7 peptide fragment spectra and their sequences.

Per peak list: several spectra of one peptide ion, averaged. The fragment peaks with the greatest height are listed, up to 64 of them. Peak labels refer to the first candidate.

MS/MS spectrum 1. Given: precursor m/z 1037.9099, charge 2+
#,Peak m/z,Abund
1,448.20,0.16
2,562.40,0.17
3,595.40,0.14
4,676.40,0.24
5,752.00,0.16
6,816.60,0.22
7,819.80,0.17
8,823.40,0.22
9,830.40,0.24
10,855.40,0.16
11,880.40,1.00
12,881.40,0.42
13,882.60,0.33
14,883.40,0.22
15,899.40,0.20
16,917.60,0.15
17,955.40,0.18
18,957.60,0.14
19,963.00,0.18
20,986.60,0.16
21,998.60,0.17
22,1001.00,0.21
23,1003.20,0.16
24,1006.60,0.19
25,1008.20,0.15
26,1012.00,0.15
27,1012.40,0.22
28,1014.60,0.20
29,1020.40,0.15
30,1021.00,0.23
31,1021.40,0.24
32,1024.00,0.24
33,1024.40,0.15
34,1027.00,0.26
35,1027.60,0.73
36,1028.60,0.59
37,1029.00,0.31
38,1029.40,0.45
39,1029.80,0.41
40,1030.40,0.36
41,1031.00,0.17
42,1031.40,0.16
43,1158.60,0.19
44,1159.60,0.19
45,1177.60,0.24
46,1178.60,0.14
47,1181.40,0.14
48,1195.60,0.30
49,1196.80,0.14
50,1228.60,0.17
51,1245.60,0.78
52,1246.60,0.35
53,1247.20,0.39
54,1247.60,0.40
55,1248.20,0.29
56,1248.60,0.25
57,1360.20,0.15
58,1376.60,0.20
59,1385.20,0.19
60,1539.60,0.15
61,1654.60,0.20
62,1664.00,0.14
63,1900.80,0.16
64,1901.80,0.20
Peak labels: 448.20 [y(3) +C(cam)IR], 562.40 [y(4) +N], 676.40 [y(5) +N], 823.40 [y(6) +M(ox)], 880.40 [y(7) +G], 1027.60 [y(8) +F], 1158.60 [y(9) +M], 1245.60 [y(10) +S], 1376.60 [y(11) +M], 1539.60 [y(12) +Y], 1654.60 [y(13) +D], 830.40 [b(7)], 1195.60 [b(10) +SMF], 1900.80 [b(16)], 1228.60 [y(10)-NH3], 899.40 [b(8)-H2O], 1177.60 [b(10)-H2O], 1029.00 [precursor-H2O²⁺], 881.40 [y(7)+i], 1028.60 [y(8)+i], 1178.60 [b(10)-H2O+i], 1246.60 [y(10)+i], 1901.80 [b(16)+i]
Putative peptide: GEYADYMSMFGM(ox)NNC(cam)IR
Reliability: 99%

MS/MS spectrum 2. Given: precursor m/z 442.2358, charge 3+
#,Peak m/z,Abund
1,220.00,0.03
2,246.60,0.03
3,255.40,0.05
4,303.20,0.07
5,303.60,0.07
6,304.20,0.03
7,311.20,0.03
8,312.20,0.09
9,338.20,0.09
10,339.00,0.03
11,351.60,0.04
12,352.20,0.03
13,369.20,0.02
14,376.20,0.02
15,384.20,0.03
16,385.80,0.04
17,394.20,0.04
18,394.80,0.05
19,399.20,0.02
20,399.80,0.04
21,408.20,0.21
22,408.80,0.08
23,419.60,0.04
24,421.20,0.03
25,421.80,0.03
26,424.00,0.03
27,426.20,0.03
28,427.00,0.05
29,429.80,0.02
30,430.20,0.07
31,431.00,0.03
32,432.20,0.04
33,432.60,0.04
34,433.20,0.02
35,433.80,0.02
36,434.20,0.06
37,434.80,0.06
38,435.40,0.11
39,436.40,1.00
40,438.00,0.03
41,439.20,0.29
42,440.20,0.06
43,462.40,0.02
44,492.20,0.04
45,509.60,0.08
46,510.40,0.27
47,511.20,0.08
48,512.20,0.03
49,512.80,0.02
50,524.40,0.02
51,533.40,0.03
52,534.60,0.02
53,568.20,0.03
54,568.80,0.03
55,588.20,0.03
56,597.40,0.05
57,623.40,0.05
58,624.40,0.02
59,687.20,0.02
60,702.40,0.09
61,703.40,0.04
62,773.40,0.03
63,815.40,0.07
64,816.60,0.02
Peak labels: 338.20 [y(2) +YR], 439.20 [y(3) +T], 510.40 [y(4) +A], 623.40 [y(5) +I], 312.20 [y(5)²⁺], 597.40 [y(10)²⁺], 702.40 [b(6)], 815.40 [b(7) +I], 408.20 [b(7)²⁺], 421.20 [y(3)-H2O], 436.40 [precursor-H2O³⁺], 440.20 [y(3)+i], 511.20 [y(4)+i], 624.40 [y(5)+i], 703.40 [b(6)+i], 816.60 [b(7)+i]
Putative peptide: MKLEAEIATYR
Reliability: 99%
Organism: Danio rerio

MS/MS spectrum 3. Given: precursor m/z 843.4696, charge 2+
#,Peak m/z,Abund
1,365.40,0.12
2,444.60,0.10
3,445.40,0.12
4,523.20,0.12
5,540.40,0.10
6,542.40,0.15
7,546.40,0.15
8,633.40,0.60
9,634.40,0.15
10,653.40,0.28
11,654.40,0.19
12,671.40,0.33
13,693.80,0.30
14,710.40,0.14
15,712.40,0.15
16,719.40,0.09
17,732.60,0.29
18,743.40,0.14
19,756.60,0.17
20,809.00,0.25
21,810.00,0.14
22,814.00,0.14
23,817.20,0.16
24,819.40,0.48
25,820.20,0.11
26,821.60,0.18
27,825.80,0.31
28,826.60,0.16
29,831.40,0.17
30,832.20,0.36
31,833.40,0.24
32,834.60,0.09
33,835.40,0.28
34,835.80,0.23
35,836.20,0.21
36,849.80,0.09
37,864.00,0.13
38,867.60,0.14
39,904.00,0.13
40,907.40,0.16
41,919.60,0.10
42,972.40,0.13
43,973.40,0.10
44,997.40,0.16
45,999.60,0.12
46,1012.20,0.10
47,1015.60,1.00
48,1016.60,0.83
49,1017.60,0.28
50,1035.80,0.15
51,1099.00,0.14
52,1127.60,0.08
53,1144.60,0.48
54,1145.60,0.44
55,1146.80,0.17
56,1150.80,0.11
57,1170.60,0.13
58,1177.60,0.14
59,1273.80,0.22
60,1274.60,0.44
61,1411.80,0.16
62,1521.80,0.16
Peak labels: 445.40 [y(4)], 546.40 [y(5) +T], 633.40 [y(6) +S], 732.60 [y(7) +V], 819.40 [y(8) +S], 1015.60 [y(10) +PV], 1144.60 [y(11) +E], 1273.80 [y(12) +E], 693.80 [y(13)²⁺ +L], 743.40 [y(14)²⁺ +V], 542.40 [b(5)], 671.40 [b(6) +E], 867.60 [b(8) +PV], 1411.80 [b(14)], 1127.60 [y(11)-NH3], 653.40 [b(6)-H2O], 1521.80 [b(15)-H2O], 634.40 [y(6)+i], 1145.60 [y(11)+i]
Putative peptide: LSVLEEPVSVSTAVQK
Reliability: 99%

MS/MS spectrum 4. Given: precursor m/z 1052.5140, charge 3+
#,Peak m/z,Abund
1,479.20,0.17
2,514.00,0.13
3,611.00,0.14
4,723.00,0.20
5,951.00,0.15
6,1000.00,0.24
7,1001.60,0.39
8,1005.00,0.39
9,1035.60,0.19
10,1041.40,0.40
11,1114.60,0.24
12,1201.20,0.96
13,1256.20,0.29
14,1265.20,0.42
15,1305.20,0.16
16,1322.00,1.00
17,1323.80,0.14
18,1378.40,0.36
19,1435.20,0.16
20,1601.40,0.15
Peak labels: 723.00 [y(13)²⁺], 1601.40 [y(15) +GV], 951.00 [y(18)²⁺ +AID], 1001.60 [y(19)²⁺ +T], 1114.60 [y(21)²⁺ +II], 1322.00 [y(25)²⁺], 1378.40 [y(26)²⁺ +L], 1435.20 [y(27)²⁺ +N], 1005.00 [y(29)³⁺ +SG], 514.00 [b(6)], 1041.40 [b(11)], 611.00 [b(7)-NH3]
Putative peptide: AASGNLNQGDIITAIDGVSTEGMTHLEAQNK
Reliability: 90%

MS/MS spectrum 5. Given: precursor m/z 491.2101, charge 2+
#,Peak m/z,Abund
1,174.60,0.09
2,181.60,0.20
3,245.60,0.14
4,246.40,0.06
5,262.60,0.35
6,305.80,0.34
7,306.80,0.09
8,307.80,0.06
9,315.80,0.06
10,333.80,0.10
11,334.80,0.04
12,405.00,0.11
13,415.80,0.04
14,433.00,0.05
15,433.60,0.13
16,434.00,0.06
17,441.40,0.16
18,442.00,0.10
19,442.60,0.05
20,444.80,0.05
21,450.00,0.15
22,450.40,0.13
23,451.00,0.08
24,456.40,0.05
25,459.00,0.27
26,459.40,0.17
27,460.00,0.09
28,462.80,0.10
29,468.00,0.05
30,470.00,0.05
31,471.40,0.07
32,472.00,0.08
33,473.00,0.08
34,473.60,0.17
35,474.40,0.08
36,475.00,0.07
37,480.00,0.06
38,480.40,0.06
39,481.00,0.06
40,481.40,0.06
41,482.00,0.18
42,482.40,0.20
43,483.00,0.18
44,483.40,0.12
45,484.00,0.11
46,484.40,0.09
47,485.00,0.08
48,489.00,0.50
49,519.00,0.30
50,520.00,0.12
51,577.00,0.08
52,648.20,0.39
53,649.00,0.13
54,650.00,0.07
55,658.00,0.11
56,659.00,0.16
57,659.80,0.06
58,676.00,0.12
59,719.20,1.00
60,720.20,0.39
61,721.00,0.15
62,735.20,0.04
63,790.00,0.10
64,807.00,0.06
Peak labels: 405.00 [y(3) +VMR], 519.00 [y(4) +N], 648.20 [y(5) +E], 719.20 [y(6) +A], 433.60 [y(7)²⁺ +M(ox)], 262.60 [b(2) +DM(ox)], 333.80 [b(3) +A], 462.80 [b(4) +E], 577.00 [b(5) +N], 676.00 [b(6) +V], 807.00 [b(7) +M], 315.80 [b(3)-H2O], 444.80 [b(4)-H2O], 658.00 [b(6)-H2O], 659.00 [b(6)-NH3], 790.00 [b(7)-NH3], 305.80 [y(2) or a(3)], 482.00 [precursor-H2O²⁺], 520.00 [y(4)+i], 720.20 [y(6)+i]
Putative peptide: DM(ox)AENVMR
Reliability: 99%

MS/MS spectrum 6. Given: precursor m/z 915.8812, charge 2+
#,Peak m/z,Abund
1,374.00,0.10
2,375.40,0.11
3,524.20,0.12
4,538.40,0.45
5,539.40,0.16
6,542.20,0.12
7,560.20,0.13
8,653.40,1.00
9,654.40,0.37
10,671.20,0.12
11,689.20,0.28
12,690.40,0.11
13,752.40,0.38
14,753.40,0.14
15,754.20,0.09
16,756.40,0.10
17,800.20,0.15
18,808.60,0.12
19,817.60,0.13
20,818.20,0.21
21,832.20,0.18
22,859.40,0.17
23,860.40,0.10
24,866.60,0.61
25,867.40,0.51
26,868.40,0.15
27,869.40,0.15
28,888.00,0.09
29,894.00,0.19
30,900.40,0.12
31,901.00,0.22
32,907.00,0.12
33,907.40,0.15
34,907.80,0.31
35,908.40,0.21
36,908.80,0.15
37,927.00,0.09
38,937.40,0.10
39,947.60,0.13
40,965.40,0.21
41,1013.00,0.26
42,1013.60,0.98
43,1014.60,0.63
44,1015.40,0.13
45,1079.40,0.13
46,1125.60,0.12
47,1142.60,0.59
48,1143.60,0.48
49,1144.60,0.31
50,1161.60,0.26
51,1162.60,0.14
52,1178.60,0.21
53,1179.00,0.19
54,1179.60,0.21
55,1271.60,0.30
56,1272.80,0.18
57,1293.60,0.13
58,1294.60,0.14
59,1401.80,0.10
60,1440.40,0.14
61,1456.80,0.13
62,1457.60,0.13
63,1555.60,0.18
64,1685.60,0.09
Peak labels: 375.40 [y(3) +VEK], 538.40 [y(4) +Y], 653.40 [y(5) +D], 752.40 [y(6) +V], 866.60 [y(7) +N], 1013.60 [y(8) +F], 1142.60 [y(9) +E], 1271.60 [y(10) +E], 560.20 [b(5)], 689.20 [b(6) +E], 818.20 [b(7) +E], 965.40 [b(8) +F], 1079.40 [b(9) +N], 1178.60 [b(10) +V], 1293.60 [b(11) +D], 1555.60 [b(13) +YV], 1125.60 [y(9)-NH3], 542.20 [b(5)-H2O], 671.20 [b(6)-H2O], 800.20 [b(7)-H2O], 1161.60 [b(10)-NH3], 907.00 [precursor-H2O²⁺], 907.80 [precursor-NH3²⁺], 539.40 [y(4)+i], 654.40 [y(5)+i], 753.40 [y(6)+i], 1014.60 [y(8)+i], 1143.60 [y(9)+i], 1162.60 [b(10)-NH3+i]
Putative peptide: GEDEEEEFNVDYVEK
Reliability: 99%

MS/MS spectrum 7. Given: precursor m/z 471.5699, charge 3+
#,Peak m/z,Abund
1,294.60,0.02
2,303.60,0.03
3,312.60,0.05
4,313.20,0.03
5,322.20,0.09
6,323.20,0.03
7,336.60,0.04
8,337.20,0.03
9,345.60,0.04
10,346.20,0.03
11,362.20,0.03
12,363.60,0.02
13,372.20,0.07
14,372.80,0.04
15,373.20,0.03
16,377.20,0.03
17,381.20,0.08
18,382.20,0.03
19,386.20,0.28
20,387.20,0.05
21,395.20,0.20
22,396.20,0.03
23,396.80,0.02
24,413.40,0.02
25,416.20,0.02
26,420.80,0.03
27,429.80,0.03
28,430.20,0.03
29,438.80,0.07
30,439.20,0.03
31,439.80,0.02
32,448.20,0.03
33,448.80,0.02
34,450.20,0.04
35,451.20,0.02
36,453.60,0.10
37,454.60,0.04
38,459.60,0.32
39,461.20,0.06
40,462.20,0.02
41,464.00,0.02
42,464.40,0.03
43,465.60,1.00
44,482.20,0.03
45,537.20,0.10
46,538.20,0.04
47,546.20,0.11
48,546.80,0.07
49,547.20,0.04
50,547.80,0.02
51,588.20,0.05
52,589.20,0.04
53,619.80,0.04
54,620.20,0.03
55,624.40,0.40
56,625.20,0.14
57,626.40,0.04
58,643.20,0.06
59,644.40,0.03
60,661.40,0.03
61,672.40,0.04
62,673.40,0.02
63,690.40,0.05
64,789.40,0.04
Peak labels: 322.20 [y(2) +FR], 450.20 [y(3) +Q], 537.20 [y(4) +S], 624.40 [y(5) +S], 461.20 [b(5)], 690.40 [b(7) +QT], 789.40 [b(8) +V], 395.20 [b(8)²⁺], 546.20 [b(11)²⁺ +SSQ], 386.20 [b(8)-H2O²⁺], 465.60 [precursor-H2O³⁺], 462.20 [b(5)+i], 538.20 [y(4)+i]
Putative peptide: KGGSMQTVSSQFR
Reliability: 99%

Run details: organism=Danio rerio. Note that fragmentation was by CID. MS2 resolution: low (0.5 m/z tolerance).